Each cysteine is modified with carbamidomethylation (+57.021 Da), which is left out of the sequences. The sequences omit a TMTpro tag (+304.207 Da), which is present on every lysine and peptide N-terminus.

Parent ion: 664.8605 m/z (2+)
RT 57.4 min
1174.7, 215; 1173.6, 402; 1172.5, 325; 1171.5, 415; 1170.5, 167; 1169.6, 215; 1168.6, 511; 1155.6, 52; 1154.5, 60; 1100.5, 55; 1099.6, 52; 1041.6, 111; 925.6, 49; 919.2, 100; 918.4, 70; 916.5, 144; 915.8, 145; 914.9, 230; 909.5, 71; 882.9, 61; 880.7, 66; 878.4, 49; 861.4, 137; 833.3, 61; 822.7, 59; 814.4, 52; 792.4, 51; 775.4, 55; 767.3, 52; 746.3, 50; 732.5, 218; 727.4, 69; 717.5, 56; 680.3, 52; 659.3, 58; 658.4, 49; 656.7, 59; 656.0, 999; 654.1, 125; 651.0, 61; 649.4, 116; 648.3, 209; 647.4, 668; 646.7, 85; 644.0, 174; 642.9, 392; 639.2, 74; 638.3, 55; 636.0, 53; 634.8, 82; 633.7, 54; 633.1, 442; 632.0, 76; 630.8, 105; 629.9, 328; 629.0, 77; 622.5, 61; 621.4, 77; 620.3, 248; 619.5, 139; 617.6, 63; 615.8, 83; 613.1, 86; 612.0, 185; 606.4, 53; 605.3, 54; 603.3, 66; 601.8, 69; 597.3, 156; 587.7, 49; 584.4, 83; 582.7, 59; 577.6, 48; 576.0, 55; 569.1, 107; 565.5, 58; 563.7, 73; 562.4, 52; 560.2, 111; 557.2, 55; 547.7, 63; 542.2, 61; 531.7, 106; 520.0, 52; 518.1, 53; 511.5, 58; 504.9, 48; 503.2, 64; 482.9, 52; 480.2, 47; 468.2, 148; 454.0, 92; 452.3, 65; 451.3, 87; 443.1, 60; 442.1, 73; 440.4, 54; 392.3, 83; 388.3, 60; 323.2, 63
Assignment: YESNATALR
Certainty: favoured
Lower-ranked matches: YEEEVSLR (outside chance)
Assigned peaks under the best match:
440.4  a1
468.2  b1
569.1  a2
597.3  b2
656.0  precursor-H2O++
732.5  y7
861.4  y8
1041.6  b7
1154.5  b8
1155.6  b8 isotope

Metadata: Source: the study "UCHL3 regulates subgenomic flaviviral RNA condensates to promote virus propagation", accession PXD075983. The sample analysed here came from Homo sapiens. The sample: strain: HEK293; material: streptavidin pulldown of cell lysate; extract: biotinylated proteins (BASU proximity labelling, streptavidin enrichment); mixed conditions: ZIKV sfRNA-BoxB or control RNA motif, Zika virus or mock infection. The protease here was trypsin. MS instrument: Q Exactive HF | fragmentation: CID. The fragment scans are low resolution (about ±0.5 m/z).